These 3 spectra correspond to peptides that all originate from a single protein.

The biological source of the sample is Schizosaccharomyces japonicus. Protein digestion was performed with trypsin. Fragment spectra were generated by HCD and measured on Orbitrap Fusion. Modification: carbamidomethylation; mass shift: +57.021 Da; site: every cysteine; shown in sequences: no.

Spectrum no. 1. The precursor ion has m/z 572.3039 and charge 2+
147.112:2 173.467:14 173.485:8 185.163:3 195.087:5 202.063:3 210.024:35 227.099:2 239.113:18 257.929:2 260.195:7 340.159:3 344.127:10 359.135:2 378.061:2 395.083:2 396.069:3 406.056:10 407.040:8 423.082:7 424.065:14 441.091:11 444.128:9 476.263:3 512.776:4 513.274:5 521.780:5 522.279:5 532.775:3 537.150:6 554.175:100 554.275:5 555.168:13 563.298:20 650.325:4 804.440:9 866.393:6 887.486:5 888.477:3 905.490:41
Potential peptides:
1) THTNTISELK | 0.99
Explained peaks:
y1 147.112
b2 239.113
y2 260.195
b3 340.159
y4 476.263
y9-18^2 512.776
y9-18^2 isotope 513.274
y9^2 521.780
y9^2 isotope 522.279
precursor-18^2 563.298
b6-18 650.325
y7 804.440
b8-18 866.393
y8-18 887.486
y8 905.490

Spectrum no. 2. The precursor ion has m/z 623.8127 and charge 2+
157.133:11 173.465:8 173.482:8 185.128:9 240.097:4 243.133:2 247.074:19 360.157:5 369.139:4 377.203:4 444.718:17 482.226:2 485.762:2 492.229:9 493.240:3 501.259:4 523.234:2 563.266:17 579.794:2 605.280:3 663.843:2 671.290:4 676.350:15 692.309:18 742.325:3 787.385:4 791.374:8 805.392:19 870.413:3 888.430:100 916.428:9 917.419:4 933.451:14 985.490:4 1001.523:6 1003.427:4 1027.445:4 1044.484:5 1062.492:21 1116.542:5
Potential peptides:
1) ALEQELADTEK | 0.99
Explained peaks:
a2 157.133
b2 185.128
y3 377.203
y4 492.229
y9-17^2 523.234
y5 563.266
y6 676.350
y7-18 787.385
y7 805.392
b8 870.413
y8-17 916.428
y8 933.451
y9-18 1044.484
y9 1062.492
Another precursor seems to contribute: MDIPVSEEEAK (2+), giving b2 247.074, b3 360.157, y5 605.280, y6 692.309, y7 791.374, y8 888.430, y10 1116.542

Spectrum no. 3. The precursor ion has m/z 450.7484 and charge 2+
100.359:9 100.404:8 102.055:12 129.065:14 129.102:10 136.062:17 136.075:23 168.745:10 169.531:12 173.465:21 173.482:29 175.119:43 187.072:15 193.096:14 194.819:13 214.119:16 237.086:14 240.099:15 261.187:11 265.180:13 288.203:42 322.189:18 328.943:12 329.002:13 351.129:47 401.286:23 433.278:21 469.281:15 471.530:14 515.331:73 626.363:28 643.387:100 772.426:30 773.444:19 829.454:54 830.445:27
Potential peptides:
1) AGEQNLIR | 0.99
Explained peaks:
immonium E 102.055
b2 129.065
y1 175.119
internal GE 187.072
b3-18 240.099
y2 288.203
y3 401.286
y4 515.331
y5-17 626.363
y5 643.387
y6 772.426
y7 829.454

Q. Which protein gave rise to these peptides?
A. Nuclear pore complex associated protein (nup211, B6K7D7).